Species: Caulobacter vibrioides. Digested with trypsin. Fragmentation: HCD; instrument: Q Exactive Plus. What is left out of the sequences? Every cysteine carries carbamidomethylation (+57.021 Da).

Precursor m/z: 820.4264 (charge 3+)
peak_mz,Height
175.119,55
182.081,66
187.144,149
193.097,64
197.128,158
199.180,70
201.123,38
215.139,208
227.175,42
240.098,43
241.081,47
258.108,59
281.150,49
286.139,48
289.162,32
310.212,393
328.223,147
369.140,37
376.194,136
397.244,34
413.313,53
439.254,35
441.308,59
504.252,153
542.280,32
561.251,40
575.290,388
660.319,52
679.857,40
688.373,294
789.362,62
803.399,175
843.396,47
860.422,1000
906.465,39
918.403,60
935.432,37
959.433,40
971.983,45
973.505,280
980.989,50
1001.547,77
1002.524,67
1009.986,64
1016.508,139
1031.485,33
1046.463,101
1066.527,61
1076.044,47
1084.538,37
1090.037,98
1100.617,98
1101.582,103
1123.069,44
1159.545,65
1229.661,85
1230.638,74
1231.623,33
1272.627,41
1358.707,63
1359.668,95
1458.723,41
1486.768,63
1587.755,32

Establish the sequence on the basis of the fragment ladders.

At charge 3+, a precursor m/z of 820.4264 gives a neutral mass of 2458.257 Da.

y series, read from the C-terminus, beginning at water plus a proton (19.018):
y1 175.119: +156.101 = R
y2 289.162: +114.043 = N
y3 376.194: +87.032 = S
y4 504.252: +128.058 = Q
y5 575.290: +71.038 = A
y6 688.373: +113.083 = L/I
y7 803.399: +115.026 = D
y8 860.422: +57.023 = G
y9 973.505: +113.083 = L/I
y ion 1458.723: +485.218 = a stretch of undetermined residues
y ion 1587.755: +129.032 = E
Interval from the last y ion to the full peptide (MH+): 871.51 = a stretch of undetermined residues

b series, N-terminal residue first, counted from a proton (1.007):
b2 215.139: +214.132 = a gap that may be L/I + T (this step gives no order)
b3 328.223: +113.084 = L/I
b4 441.308: +113.085 = L/I
b ion 1001.547: +560.239 = a stretch of undetermined residues
b ion 1100.617: +99.070 = V
b ion 1229.661: +129.044 = E
b ion 1358.707: +129.046 = E
b ion 1486.768: +128.061 = Q

Between the cleavages of b 441.308 and y 1587.755, by the precursor mass: 431.21 = a stretch of undetermined residues

Combined: [214.132 Da]LL[431.21 Da]EVEEQLGDLAQSNR. These steps give only the mass of each gap. Mass does not tell L from I, so L stands for either.

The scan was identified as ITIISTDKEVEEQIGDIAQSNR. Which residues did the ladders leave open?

Gap 214.132 -> IT (214.132)
Gap 431.21 -> STDK (431.202)
Calculated mass 2458.255 Da; observed 2458.257 Da.

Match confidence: 99%
Peak assignments: 860.422 = y8 | 310.212 = b3-H2O | 575.290 = y5 | 688.373 = y6 | 973.505 = y9 | 215.139 = b2 | 803.399 = y7 | 197.128 = b2-H2O | 504.252 = y4 | 187.144 = a2 | 328.223 = b3 | 376.194 = y3 | 1100.617 = b10 | 1229.661 = b11 | 1001.547 = b9 | 199.180 = int(II-CO) | 1009.986 = y18++ | 1358.707 = b12 | 1486.768 = b13 | 1066.527 = y19++ | 258.108 = int(EQ) | 441.308 = b4 | 175.119 = y1 | 413.313 = a4 | 286.139 = int(IGD) | 843.396 = y8-NH3 | 1123.069 = y20++ | 240.098 = int(EQ-H2O) | 227.175 = int(II) | 1458.723 = y13 | 679.857 = b12++ | 201.123 = int(IS) | 1084.538 = y10-NH3 | 1587.755 = y14 | 289.162 = y2 | 542.280 = y10-H2O++